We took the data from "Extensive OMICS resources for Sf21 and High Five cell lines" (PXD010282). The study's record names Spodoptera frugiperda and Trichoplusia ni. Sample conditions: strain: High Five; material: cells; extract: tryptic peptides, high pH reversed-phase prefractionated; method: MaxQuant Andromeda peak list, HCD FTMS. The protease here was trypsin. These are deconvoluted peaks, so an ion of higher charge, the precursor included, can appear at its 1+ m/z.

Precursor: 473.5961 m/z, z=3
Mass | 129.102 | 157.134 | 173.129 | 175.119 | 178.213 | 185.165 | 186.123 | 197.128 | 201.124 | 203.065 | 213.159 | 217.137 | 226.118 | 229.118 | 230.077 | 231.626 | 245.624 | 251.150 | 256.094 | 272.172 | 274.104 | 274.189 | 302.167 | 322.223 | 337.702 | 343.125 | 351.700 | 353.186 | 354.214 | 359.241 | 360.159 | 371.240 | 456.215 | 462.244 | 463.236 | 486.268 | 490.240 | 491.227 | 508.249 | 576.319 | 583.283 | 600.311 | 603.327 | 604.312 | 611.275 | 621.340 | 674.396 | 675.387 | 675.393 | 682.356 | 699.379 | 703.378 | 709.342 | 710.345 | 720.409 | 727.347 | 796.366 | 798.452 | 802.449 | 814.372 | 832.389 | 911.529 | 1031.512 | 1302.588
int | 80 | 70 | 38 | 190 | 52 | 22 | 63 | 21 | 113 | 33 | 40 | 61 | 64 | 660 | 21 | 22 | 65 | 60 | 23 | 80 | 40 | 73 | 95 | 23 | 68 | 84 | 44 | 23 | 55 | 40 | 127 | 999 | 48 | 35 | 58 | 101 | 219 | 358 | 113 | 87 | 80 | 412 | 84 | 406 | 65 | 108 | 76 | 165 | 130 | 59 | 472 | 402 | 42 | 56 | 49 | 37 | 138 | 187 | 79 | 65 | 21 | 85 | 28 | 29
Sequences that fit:
- QEIHLVVNDPVR - 0.99
Share of listed intensity explained: 65% | Cleavages seen: 8 of 11 | Neutral mass: 1417.766 Da
Matched peaks:
175.119	y1
185.165	internal LV-CO
186.123	y3^2
197.128	internal PV
213.159	internal LV
230.077	internal ND
245.624	b4-H2O^2
251.150	internal IH
274.189	y2
302.167	b5-H2O^2
351.700	b6-H2O^2
353.186	b3-H2O
354.214	y3-NH3
371.240	y3
486.268	y4
490.240	b4-H2O
491.227	b4-NH3
508.249	b4
583.283	y5-NH3
600.311	y5
603.327	b5-H2O
604.312	b5-NH3
621.340	b5
682.356	y6-NH3
699.379	y6
703.378	b6-NH3
720.409	b6
798.452	y7
802.449	b7-NH3
911.529	y8
1031.512	b9-NH3